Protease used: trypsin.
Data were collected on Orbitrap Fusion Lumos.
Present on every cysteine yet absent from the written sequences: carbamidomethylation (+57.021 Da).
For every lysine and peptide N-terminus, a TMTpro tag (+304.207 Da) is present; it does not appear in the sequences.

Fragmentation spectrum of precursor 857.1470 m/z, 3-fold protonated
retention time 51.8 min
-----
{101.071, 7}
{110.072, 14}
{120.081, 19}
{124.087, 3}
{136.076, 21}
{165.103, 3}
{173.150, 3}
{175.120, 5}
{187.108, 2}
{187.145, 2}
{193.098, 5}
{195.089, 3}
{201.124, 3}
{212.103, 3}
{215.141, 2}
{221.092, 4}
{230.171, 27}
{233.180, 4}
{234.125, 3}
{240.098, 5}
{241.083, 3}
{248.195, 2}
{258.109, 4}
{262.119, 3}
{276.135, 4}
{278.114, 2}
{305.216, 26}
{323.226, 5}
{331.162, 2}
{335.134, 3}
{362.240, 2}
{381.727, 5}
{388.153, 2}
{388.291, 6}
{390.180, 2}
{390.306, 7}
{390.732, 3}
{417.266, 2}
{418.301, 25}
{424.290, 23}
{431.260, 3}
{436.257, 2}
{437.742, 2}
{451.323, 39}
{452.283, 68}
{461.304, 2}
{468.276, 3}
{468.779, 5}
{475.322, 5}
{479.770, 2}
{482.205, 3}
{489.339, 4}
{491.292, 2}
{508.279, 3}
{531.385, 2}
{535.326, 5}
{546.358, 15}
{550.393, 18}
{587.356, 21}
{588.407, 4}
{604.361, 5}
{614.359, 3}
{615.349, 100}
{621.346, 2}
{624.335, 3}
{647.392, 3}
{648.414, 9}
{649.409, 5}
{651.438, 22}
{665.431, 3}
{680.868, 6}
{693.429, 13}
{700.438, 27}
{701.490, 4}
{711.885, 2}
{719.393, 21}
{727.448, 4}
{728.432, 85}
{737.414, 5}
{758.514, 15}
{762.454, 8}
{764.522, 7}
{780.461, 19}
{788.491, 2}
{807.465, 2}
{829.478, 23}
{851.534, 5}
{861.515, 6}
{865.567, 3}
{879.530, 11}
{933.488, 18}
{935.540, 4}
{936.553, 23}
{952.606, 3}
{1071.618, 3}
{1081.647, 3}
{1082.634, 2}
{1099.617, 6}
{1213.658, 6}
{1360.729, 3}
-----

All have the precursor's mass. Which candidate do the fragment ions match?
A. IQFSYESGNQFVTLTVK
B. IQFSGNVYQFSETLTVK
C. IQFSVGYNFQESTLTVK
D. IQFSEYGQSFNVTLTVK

Candidate C. Counting the matched b and y ions gives 9 for A, 11 for B, 16 for C and 9 for D.

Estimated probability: 0.99
Assignments:
451.323	y1
550.393	y2
651.438	y3
764.522	y4
865.567	y5
952.606	y6
1081.647	y7
418.301	b1
546.358	b2
693.429	b3
780.461	b4
879.530	b5
936.553	b6
1099.617	b7
1213.658	b8
1360.729	b9
762.454	b4-H2O
861.515	b5-H2O
390.306	a1
665.431	a3
851.534	a5
1071.618	a7
335.134	GYN internal
390.180	NFQ internal
482.205	GYNF internal
101.071	imm. Q
120.081	imm. F
136.076	imm. Y
305.216	tag ion